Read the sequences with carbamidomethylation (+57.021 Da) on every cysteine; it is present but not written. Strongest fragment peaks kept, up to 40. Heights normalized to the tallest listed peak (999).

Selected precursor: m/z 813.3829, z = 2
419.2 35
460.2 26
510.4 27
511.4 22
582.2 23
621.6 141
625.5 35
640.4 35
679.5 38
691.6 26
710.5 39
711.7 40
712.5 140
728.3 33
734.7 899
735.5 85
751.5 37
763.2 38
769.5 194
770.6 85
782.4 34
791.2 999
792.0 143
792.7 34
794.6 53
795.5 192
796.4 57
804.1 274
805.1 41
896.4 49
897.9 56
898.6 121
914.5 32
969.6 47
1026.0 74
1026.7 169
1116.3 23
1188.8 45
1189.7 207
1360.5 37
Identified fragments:
mz,ion
510.4,y4
625.5,y5
712.5,y6
898.6,y8
969.6,y9
1026.7,y10
1189.7,y11
914.5,b9
794.6,y7-17
679.5,y13-18^2
419.2,b4-18
710.5,b7-18
Plausible peptides: {"YSSVYGASVSDEDLK[+6.0201]": "firm, 99%"}
Modified residues: a heavy SILAC label on K15 | Calculated mass: 1624.7564 Da | Cleavages seen: 7 of 14 | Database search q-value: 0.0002 | Taxon: Mus musculus | Order taken from the database: Y1-V4, S8-V9, E12-K15

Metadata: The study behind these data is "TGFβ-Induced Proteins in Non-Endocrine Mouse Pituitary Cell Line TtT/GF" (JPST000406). Species of origin: Mus musculus. Sample conditions: strain: TtT/GF; material: cultured cells; silac mix: vehicle (light) and TGFβ (heavy); fraction: fraction 2. Digested with trypsin. The instrument was LTQ Orbitrap. Low-resolution MS/MS; allow 0.5 m/z on fragment masses.